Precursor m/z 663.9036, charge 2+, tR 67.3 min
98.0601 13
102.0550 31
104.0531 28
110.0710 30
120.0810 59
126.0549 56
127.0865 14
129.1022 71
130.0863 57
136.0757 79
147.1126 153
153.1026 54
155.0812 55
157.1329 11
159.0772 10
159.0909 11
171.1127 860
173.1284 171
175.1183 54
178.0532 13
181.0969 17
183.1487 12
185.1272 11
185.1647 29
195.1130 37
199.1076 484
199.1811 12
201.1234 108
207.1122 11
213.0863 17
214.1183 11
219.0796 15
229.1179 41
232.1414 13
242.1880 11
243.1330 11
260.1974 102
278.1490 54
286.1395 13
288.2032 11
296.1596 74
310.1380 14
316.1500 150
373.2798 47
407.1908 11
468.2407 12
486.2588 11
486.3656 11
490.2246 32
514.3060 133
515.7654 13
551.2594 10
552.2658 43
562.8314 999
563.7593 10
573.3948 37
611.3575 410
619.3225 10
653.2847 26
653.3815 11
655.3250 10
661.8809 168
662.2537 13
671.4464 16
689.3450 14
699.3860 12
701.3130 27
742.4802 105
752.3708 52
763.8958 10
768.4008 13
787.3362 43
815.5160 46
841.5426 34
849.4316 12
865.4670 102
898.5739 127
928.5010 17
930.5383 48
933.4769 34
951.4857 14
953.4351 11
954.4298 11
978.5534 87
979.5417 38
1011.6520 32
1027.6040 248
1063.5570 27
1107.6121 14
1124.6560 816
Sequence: SIDLGVANAILIK
Estimated confidence: 0.99
Mods: none
Theoretical neutral mass: 1325.7919 Da
Matched intensity: 17%
Backbone bonds with an ion: 10 of 12
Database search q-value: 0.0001
From protein: Enolase (eno, P77972)
Residues: 329-341
Order not shown by the fragments: S1-I2, N8-A9
Annotated peaks: 129.1022: y1-H2O | 130.0863: y1-NH3 | 147.1126: y1 | 173.1284: a2 | 201.1234: b2 | 242.1880: y2-H2O | 260.1974: y2 | 316.1500: b3 | 373.2798: y3 | 468.2407: b5-H2O | 486.2588: b5 | 486.3656: y4 | 671.4464: y6 | 742.4802: y7 | 841.5426: y8 | 898.5739: y9 | 1011.6520: y10

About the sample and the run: The sample was obtained from Synechocystis sp. PCC 6803 substr. GT-S. Sample details: treatment: BS3 chemical cross-linking. enzyme=trypsin. Analysis was carried out on Q Exactive HF.